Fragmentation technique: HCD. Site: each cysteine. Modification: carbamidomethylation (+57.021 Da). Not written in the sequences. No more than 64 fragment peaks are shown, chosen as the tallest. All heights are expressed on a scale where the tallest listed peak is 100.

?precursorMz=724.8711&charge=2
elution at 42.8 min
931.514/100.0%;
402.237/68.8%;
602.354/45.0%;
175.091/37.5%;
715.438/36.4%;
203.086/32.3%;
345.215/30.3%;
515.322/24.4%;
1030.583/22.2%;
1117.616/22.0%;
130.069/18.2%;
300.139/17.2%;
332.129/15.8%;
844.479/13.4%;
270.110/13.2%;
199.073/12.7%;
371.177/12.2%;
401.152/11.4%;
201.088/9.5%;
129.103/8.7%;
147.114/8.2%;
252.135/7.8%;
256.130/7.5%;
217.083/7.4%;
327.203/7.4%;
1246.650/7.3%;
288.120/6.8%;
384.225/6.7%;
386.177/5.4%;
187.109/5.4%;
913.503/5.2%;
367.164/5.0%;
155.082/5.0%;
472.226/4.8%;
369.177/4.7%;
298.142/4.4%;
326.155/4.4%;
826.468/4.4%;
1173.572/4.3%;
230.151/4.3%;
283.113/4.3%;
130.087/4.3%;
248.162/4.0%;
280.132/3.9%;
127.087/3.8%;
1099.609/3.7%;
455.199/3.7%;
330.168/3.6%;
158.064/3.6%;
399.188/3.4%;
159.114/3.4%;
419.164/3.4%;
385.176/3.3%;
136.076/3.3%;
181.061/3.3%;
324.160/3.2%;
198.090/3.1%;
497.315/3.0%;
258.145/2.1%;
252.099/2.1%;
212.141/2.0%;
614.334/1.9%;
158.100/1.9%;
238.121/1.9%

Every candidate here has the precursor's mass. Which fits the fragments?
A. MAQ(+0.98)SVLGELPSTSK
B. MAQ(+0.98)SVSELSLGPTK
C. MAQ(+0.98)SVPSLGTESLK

(B)
Ion types: b and y; matched: 8 for A, 15 for B and 8 for C.

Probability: 99%
Explained peaks:
| m/z | ion |
|---|---|
| 127.087 | int(GP-CO) |
| 129.103 | y1-H2O |
| 130.087 | y1-NH3 |
| 147.114 | y1 |
| 155.082 | int(GP) |
| 159.114 | int(SV-CO) |
| 175.091 | a2 |
| 187.109 | int(SV) |
| 199.073 | int(Q(+0.98)S-H2O) |
| 201.088 | int(AQ(+0.98)) |
| 203.086 | b2 |
| 217.083 | int(Q(+0.98)S) |
| 230.151 | y2-H2O |
| 238.121 | int(GPT-H2O) |
| 248.162 | y2 |
| 256.130 | int(GPT) |
| 258.145 | int(SLG) |
| 270.110 | int(AQ(+0.98)S-H2O) |
| 288.120 | int(AQ(+0.98)S) |
| 327.203 | y3-H2O |
| 330.168 | int(SEL) |
| 332.129 | b3 |
| 345.215 | y3 |
| 384.225 | y4-H2O |
| 401.152 | b4-H2O |
| 402.237 | y4 |
| 419.164 | b4 |
| 497.315 | y5-H2O |
| 515.322 | y5 |
| 602.354 | y6 |
| 715.438 | y7 |
| 826.468 | y8-H2O |
| 844.479 | y8 |
| 913.503 | y9-H2O |
| 931.514 | y9 |
| 1030.583 | y10 |
| 1099.609 | y11-H2O |
| 1117.616 | y11 |
| 1246.650 | y12 |